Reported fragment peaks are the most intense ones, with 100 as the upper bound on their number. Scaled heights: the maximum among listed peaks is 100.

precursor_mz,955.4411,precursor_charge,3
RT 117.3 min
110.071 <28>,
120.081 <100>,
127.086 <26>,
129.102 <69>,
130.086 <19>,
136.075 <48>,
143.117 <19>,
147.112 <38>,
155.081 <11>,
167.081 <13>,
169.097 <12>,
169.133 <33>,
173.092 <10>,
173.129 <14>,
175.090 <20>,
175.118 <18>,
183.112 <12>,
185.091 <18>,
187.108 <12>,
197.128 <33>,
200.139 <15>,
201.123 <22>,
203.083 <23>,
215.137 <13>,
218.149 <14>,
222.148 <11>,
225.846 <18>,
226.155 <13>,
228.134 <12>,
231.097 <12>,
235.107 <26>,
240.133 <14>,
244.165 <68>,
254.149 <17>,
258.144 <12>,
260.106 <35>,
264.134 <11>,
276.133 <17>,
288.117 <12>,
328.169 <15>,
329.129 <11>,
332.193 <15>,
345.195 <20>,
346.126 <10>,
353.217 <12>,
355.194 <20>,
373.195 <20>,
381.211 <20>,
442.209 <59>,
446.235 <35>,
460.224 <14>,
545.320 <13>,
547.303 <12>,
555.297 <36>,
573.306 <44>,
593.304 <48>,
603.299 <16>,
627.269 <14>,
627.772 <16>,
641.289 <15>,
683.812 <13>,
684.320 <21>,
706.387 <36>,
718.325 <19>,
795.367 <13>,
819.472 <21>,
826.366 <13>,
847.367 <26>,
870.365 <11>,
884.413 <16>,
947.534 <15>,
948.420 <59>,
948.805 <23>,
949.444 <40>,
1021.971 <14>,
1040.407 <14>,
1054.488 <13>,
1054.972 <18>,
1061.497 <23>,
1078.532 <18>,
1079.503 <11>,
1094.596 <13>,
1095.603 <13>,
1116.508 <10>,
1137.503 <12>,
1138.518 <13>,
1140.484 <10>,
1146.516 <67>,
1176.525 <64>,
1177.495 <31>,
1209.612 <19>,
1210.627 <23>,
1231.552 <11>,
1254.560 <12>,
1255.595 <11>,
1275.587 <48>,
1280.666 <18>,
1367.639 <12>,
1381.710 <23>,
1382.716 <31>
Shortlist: {"AMGISIPSPVMEN[Deamidated]NFVDLTEDTEEPK": "55%", "AMGISIPSPVMENN[Deamidated]FVDLTEDTEEPK": "35%"}
Protein: Bromodomain-containing protein 7 (BRD7, Q9NPI1)
Protein positions: 614-639
Taxon: Homo sapiens
Assignments (first sequence):
- immonium F, 120.081
- y1-H2O, 129.102
- y1-NH3, 130.086
- y1, 147.112
- int. PS-H2O, 167.081
- int. PV-CO, 169.133
- int. IS-CO, 173.129
- a2, 175.090
- int. IS-H2O, 183.112
- int. PS, 185.091
- y3^2, 187.108
- int. PV, 197.128
- int. IS, 201.123
- b2, 203.083
- int. LT, 215.137
- y2-H2O, 226.155
- int. TE, 231.097
- int. GIS-H2O, 240.133
- y2, 244.165
- int. GIS, 258.144
- b3, 260.106
- int. PVM, 328.169
- a4, 345.195
- int. TED, 346.126
- y3-H2O, 355.194
- b4, 373.195
- int. PSPV, 381.211
- b5-H2O, 442.209
- b5, 460.224
- b6-H2O, 555.297
- b6, 573.306
- y5, 603.299
- y6, 718.325
- y14^2, 826.366
- y7, 847.367
- y8, 948.420
- precursor-H2O^3, 949.444
- y9, 1061.497
- y20-H2O^2, 1137.503
- y20^2, 1146.516
- y10, 1176.525
- y11, 1275.587

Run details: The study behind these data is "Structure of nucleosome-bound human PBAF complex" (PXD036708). organism=Homo sapiens. PBAF (expressed in Expi293F cells) mixed 1:1 with acetylated nucleosome plus ADP-BeF3, cross-linked with DSS, acetone precipitated, reduced, alkylated, trypsin digested, C18 desalted; EASY-nLC, Q Exactive DDA, pLink2 analysis. Cleaved with trypsin. Fragment spectra were generated by HCD and measured on Q Exactive.